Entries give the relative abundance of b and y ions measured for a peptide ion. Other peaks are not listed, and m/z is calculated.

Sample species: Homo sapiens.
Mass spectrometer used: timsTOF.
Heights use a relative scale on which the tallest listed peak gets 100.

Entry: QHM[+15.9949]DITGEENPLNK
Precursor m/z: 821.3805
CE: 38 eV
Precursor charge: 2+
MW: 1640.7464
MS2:
471.293 (I=66) y(4)+
585.336 (I=100) y(5)+
900.442 (I=95) y(8)+
1001.490 (I=51) y(9)+
1171.468 (I=59) b(10)+
1229.601 (I=71) y(11)+
1376.636 (I=41) y(12)+

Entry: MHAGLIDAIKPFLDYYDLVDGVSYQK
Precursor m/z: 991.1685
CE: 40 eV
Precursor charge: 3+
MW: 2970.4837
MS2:
624.335 (I=40) y(5)+
681.357 (I=46) y(6)+
738.360 (I=26) b(7)+
796.384 (I=83) y(7)+
809.397 (I=18) b(8)+
895.452 (I=45) y(8)+
922.482 (I=25) b(9)+
924.971 (I=100) b(16)++
1008.536 (I=46) y(9)+
1039.027 (I=42) b(18)++
1082.054 (I=46) y(18)++
1088.561 (I=49) b(19)++
1123.563 (I=30) y(10)+
1231.628 (I=69) y(21)++

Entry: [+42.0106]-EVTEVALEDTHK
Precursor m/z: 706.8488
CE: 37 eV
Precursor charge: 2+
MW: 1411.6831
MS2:
284.172 (I=23) y(2)+
501.219 (I=69) b(4)+
600.288 (I=9) b(5)+
629.289 (I=90) y(5)+
671.325 (I=23) b(6)+
742.373 (I=35) y(6)+
784.409 (I=17) b(7)+
813.410 (I=100) y(7)+

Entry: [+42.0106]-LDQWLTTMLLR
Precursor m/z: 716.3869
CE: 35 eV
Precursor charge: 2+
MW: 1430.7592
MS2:
271.129 (I=31) b(2)+
288.203 (I=30) y(2)+
399.187 (I=28) b(3)+
401.287 (I=27) y(3)+
532.328 (I=29) y(4)+
585.267 (I=25) b(4)+
633.375 (I=23) y(5)+
698.351 (I=25) b(5)+
734.423 (I=100) y(6)+
799.398 (I=32) b(6)+
847.507 (I=34) y(7)+
1033.586 (I=24) y(8)+
1161.645 (I=12) y(9)+
1276.672 (I=39) y(10)+

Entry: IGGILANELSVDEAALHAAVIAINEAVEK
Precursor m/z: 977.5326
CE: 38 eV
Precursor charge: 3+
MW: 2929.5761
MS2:
228.134 (I=100) b(3)+
802.430 (I=20) y(7)+
852.452 (I=81) b(17)++
873.468 (I=27) y(8)+
881.509 (I=21) b(9)+
887.970 (I=52) b(18)++
973.023 (I=65) b(20)++
1025.544 (I=12) y(20)++
1067.609 (I=28) b(11)+
1085.620 (I=21) y(10)+
1146.608 (I=45) y(22)++
1182.636 (I=59) b(12)+

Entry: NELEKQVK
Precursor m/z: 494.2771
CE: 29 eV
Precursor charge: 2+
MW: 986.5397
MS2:
244.093 (I=19) b(2)+
246.181 (I=47) y(2)+
357.177 (I=62) b(3)+
374.240 (I=48) y(3)+
486.219 (I=25) b(4)+
502.335 (I=100) y(4)+
614.314 (I=36) b(5)+
631.377 (I=48) y(5)+
742.373 (I=41) b(6)+
744.461 (I=42) y(6)+

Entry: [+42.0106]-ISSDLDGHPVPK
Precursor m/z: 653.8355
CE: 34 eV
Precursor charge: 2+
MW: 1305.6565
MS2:
243.134 (I=100) b(2)+
244.166 (I=90) y(2)+
440.287 (I=60) y(4)+
445.193 (I=21) b(4)+
577.346 (I=66) y(5)+
634.367 (I=74) y(6)+
749.394 (I=46) y(7)+
862.478 (I=44) y(8)+
867.384 (I=36) b(8)+
964.437 (I=44) b(9)+
977.505 (I=25) y(9)+
1063.505 (I=42) b(10)+
1064.537 (I=98) y(10)+
1151.569 (I=44) y(11)+

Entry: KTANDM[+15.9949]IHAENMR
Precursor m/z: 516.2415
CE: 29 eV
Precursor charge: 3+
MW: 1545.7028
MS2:
301.187 (I=22) b(3)+
306.159 (I=24) y(2)+
339.150 (I=25) b(6)++
379.174 (I=50) y(6)++
395.692 (I=22) b(7)++
420.202 (I=29) y(3)+
435.716 (I=29) y(7)++
464.221 (I=14) b(8)++
499.740 (I=15) b(9)++
509.234 (I=84) y(8)++
530.257 (I=29) b(5)+
549.245 (I=51) y(4)+
566.747 (I=53) y(9)++
620.282 (I=100) y(5)+
621.283 (I=30) b(11)++
623.769 (I=24) y(10)++
659.287 (I=71) y(11)++
677.292 (I=12) b(6)+
709.811 (I=54) y(12)++
757.341 (I=76) y(6)+
790.376 (I=41) b(7)+
870.425 (I=11) y(7)+
927.435 (I=26) b(8)+
1017.460 (I=10) y(8)+
1246.530 (I=8) y(10)+

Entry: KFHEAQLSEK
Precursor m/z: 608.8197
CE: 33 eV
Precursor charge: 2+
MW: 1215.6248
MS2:
276.155 (I=57) y(2)+
276.171 (I=38) b(2)+
363.187 (I=73) y(3)+
413.230 (I=100) b(3)+
476.271 (I=83) y(4)+
542.272 (I=41) b(4)+
604.330 (I=20) y(5)+
613.309 (I=58) b(5)+
675.367 (I=67) y(6)+
741.368 (I=42) b(6)+
804.410 (I=45) y(7)+
854.452 (I=35) b(7)+
941.469 (I=24) y(8)+
941.484 (I=100) b(8)+
1070.526 (I=65) b(9)+
1088.537 (I=20) y(9)+

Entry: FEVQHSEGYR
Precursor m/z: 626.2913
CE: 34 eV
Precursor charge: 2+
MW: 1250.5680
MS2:
277.118 (I=31) b(2)+
338.182 (I=57) y(2)+
376.187 (I=26) b(3)+
504.245 (I=36) b(4)+
524.246 (I=80) y(4)+
611.278 (I=55) y(5)+
641.304 (I=18) b(5)+
728.336 (I=43) b(6)+
748.337 (I=100) y(6)+
857.379 (I=39) b(7)+
876.396 (I=23) y(7)+
914.400 (I=25) b(8)+
975.464 (I=25) y(8)+